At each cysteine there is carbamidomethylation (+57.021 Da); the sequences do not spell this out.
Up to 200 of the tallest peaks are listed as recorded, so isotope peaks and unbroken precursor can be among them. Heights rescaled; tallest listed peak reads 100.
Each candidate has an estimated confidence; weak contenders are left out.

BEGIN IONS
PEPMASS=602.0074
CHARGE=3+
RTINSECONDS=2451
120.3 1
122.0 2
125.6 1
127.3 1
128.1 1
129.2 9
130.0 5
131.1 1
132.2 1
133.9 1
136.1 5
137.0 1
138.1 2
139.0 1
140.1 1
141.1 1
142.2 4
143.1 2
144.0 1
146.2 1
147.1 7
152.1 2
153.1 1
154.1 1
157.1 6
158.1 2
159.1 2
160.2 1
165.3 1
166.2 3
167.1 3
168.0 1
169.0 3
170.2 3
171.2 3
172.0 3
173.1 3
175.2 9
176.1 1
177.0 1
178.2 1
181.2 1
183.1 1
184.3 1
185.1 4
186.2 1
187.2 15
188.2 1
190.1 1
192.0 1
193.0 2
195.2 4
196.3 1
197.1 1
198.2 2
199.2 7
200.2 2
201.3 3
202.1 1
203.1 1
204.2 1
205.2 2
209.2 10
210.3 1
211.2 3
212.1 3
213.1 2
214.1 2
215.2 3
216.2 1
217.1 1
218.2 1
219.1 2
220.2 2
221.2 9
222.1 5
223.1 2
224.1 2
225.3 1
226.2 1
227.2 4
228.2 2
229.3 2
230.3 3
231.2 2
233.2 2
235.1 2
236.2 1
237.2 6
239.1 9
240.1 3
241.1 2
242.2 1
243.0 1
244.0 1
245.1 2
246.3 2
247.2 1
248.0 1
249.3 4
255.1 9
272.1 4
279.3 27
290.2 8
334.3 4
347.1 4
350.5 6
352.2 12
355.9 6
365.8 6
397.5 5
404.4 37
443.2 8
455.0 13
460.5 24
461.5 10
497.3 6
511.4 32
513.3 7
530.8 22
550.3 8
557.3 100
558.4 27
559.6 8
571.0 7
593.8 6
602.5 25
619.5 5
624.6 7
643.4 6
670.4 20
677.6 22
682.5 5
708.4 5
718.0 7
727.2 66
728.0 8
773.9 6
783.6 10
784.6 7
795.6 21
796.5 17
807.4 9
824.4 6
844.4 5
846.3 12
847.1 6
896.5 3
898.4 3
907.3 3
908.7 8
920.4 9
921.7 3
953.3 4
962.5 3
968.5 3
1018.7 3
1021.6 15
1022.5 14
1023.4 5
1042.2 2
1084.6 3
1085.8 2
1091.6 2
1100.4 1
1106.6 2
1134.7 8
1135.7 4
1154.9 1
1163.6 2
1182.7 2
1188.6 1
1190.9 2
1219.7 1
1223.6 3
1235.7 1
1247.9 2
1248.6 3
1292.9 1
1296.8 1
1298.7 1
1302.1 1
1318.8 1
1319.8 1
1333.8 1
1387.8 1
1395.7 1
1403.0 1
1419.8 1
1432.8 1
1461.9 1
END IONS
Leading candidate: ITHVLRGEDILPSTPR (confidence 99%)
PTMs: none
Molecular formula: C79H134N24O24
Share of listed intensity explained: 44%
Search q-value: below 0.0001
Precursor neutral mass: 1803.000 Da
Order not shown by the fragments: L5-R6, G7-D9, S13-P15
Fragment matches: y1 175.2; a2 or y3²⁺ 187.2; b2 215.2; y5²⁺ 279.3; b3 352.2; y4 460.5; y4 iso1 461.5; b9²⁺ 511.4; y14³⁺ 530.8; y5 557.3; y5 iso1 558.4; y6 670.4; y12²⁺ 677.6; y13²⁺ 727.2; y7 783.6; y14²⁺ 795.6; y15²⁺ 846.3; b9 1021.6; y10 1084.6; b10 1134.7; b10 iso1 1135.7; b11 1247.9

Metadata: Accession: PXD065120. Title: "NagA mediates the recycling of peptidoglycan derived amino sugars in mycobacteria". Sampled organism(s): Mycolicibacterium smegmatis. Experimental condition: material: whole cells; medium: Middlebrook 7H9; time: mid-exponential phase (OD600 0.8); genotype: wild type. Enzyme used for proteolysis: trypsin. Recorded on Orbitrap Fusion. Fragment masses are of low resolution, good to about 0.5 m/z.